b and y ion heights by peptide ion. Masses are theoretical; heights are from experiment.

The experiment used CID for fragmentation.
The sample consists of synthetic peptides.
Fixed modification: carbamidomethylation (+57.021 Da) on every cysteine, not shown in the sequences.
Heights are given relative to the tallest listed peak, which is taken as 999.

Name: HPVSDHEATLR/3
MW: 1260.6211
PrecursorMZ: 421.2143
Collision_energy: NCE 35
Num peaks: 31
175.12 31 y1
195.13 3 y3^2
211.11 1 b4^2
230.65 2 y4^2
235.12 84 b2
268.63 9 b5^2
288.20 20 y2
295.17 2 y5^2
334.19 11 b3
337.16 192 b6^2
363.70 200 y6^2
389.25 83 y3
401.68 266 b7^2
421.21 1 y7^2
421.22 1 b4
437.20 28 b8^2
460.29 346 y4
464.73 108 y8^2
487.72 12 b9^2
514.26 176 y9^2
536.25 121 b5
544.26 11 b10^2
562.79 999 y10^2
589.33 241 y5
673.31 29 b6
726.39 25 y6
802.35 6 b7
841.42 7 y7
928.45 45 y8
974.43 1 b9
1027.52 2 y9

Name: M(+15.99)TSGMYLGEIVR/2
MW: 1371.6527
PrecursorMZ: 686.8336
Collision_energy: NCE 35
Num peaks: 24
249.09 170 b2
274.19 103 y2
336.12 29 b3
387.27 240 y3
393.14 29 b4
425.25 9 y7^2
490.77 5 y8^2
516.31 133 y4
519.28 6 y9^2
524.18 126 b5
562.79 30 y10^2
573.34 999 y5
613.32 26 y11^2
686.42 1 y6
800.33 211 b7
849.48 824 y7
857.35 39 b8
980.52 177 y8
986.40 106 b9
1037.54 568 y9
1099.48 85 b10
1124.58 555 y10
1198.55 121 b11
1225.62 47 y11

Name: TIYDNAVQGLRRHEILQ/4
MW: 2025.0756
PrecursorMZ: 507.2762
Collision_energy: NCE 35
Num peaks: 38
147.08 4 y1
215.14 44 b2
260.16 5 y2
317.85 1 y7^3
320.18 1 y5^2
373.24 1 y3
374.56 1 y9^3
378.20 2 b3
398.23 1 y6^2
417.24 8 y10^3
450.27 12 y11^3
463.25 1 b12^3
473.94 1 y12^3
493.23 8 b4
502.29 1 y4
511.96 1 y13^3
532.82 1 y8^2
550.30 9 y14^3
561.33 24 y9^2
589.65 19 b15^3
604.66 999 y15^3
607.27 9 b5
616.33 3 b11^2
625.36 85 y10^2
627.34 82 b16^3
639.35 1 y5
642.35 19 y16^3
674.89 40 y11^2
678.31 24 b6
694.38 3 b12^2
710.41 2 y12^2
767.43 19 y13^2
777.38 18 b7
795.45 1 y6
824.95 8 y14^2
827.43 1 b14^2
883.97 5 b15^2
906.48 1 y15^2

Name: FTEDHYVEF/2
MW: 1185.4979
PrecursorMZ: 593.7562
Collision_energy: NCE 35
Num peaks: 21
166.09 12 y1
249.12 77 b2
295.13 171 y2
378.17 16 b3
394.20 64 y3
397.16 707 b6^2
405.18 10 y6^2
446.70 156 b7^2
469.70 14 y7^2
493.19 71 b4
511.22 696 b8^2
520.22 114 y8^2
557.26 393 y4
630.25 66 b5
694.32 27 y5
793.32 58 b6
809.35 32 y6
892.38 999 b7
938.39 140 y7
1021.43 968 b8
1039.44 63 y8